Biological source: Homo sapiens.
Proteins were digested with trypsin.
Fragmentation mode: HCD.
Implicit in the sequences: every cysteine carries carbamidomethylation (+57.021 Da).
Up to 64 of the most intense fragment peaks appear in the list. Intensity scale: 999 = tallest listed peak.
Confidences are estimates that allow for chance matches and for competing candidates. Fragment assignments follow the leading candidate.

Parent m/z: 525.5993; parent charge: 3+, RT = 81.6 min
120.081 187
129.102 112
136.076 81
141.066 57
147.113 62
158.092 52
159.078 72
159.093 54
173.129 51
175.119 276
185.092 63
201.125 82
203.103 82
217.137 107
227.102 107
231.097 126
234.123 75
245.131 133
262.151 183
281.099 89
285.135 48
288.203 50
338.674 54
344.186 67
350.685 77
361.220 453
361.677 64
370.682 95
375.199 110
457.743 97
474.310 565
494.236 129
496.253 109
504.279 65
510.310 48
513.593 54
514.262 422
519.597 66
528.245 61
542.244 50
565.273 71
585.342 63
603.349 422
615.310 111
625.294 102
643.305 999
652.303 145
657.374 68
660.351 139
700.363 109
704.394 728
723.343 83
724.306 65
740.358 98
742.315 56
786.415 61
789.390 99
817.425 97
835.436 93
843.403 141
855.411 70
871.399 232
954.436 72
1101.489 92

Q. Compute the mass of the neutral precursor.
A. (m/z − 1.00728) × 3 = 1573.776 Da.

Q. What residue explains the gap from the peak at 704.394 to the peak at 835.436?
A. Observed difference: 131.042. Matching residue: methionine (M). Residue mass: 131.040.

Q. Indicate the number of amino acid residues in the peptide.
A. Peptide length = 13 residues.

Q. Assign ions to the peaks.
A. 175.119 y1 +R, 262.151 y2 +S, 361.220 y3 +V, 603.349 y5 +EI, 704.394 y6 +T, 835.436 y7 +M, 514.262 b4, 643.305 b5 +Q[Deamidated], 740.358 b6 +P, 370.682 b6^2, 871.399 b7 +M, 1101.489 b9 +TE, 158.092 y1-NH3, 344.186 y6-NH3^2, 817.425 y7-H2O, 457.743 y8-H2O^2, 496.253 b4-H2O, 625.294 b5-H2O, 361.677 b6-H2O^2, 954.436 b8-H2O, 542.244 b9-H2O^2, 615.310 a5, 843.403 a7, 519.597 p-H2O^3, 203.103 TE-CO internal, 227.102 Q[Deamidated]P internal, 231.097 TE internal

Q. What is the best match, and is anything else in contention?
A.
1. ERLDQ[Deamidated]PMTEIVSR (prob. 99%)

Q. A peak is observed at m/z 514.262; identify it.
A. The peak at m/z 514.262 is b4: the first 4 residues (ERLD), charge 1+.

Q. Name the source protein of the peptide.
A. Ubiquitin-like modifier-activating enzyme 1 (UBA1, P22314), residues 1009 to 1021.